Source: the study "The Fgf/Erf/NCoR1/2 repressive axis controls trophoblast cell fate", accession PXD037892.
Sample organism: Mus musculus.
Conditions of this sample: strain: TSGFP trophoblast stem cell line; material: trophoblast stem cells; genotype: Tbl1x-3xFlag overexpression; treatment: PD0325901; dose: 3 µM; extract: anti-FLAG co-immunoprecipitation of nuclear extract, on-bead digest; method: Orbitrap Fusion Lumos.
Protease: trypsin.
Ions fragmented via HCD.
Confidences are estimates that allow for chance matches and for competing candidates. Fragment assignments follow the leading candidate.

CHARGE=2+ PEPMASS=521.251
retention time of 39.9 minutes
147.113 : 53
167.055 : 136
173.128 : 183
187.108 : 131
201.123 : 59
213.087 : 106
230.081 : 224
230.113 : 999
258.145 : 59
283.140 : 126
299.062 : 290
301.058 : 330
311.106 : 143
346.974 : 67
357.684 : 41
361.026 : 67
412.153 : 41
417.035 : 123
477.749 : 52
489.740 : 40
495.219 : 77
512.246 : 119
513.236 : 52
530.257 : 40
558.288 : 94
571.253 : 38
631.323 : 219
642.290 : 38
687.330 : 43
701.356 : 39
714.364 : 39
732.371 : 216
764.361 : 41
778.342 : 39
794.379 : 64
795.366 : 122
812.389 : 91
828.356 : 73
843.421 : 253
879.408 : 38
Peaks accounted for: 230.113 [y_2] | 512.246 [y_5] | 530.257 [b_6] | 812.389 [b_9] | 213.087 [y_2-NH3] | 495.219 [y_5-NH3] | 513.236 [b_6-NH3] | 794.379 [b_9-H2O] | 795.366 [b_9-NH3] | 283.140 [internal PGQ]
Putative peptide: LGASNSPGQPN (prob. 0.60)
Precursor neutral mass: 1040.487 Da